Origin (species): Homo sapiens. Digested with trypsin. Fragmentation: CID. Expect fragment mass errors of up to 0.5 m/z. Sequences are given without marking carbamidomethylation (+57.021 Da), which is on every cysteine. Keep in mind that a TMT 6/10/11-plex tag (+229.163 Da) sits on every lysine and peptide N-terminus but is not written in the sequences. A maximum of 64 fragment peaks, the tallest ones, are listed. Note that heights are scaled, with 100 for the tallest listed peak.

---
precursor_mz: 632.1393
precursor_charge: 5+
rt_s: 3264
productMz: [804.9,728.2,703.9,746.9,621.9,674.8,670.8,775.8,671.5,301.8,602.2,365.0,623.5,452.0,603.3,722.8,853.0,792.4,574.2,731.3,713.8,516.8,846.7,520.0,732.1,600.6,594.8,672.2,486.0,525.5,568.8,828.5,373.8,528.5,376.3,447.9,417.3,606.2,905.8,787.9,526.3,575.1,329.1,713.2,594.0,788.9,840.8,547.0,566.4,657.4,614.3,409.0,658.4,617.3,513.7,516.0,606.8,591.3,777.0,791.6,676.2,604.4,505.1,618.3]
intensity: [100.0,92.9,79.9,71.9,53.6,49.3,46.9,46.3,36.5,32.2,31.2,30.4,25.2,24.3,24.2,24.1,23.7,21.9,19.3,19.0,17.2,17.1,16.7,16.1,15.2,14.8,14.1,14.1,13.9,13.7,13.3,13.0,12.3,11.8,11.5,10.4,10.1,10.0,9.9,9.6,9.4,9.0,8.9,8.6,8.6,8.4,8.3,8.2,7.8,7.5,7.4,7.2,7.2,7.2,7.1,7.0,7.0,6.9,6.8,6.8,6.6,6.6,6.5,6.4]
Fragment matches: y1 +K at 376.3 | y2 +E at 505.1 | y3 +P at 602.2 | y3²⁺ at 301.8 | y4 +E at 731.3 | y9²⁺ at 670.8 | b4 at 574.2 | b14²⁺ at 787.9 | b5-H2O at 657.4 | b4 iso1 at 575.1
Possible identities:
1. SASVTASSESPVEIQNPYLHVEPEK: 99%
Molecular formula: C133[13C]8H224N32[15N]2O47
Error: +6.6 ppm
Share of listed intensity explained: 15%
Bonds covered: 7 of 24
Source protein: Apoptosis-stimulating of p53 protein 2 (TP53BP2, Q13625)
Residues: 774-798
Species: Homo sapiens
Observed mass: 3155.660 Da
Residues whose order the peaks leave open: S1-V4, T5-I14, Q15-N16, P17-V21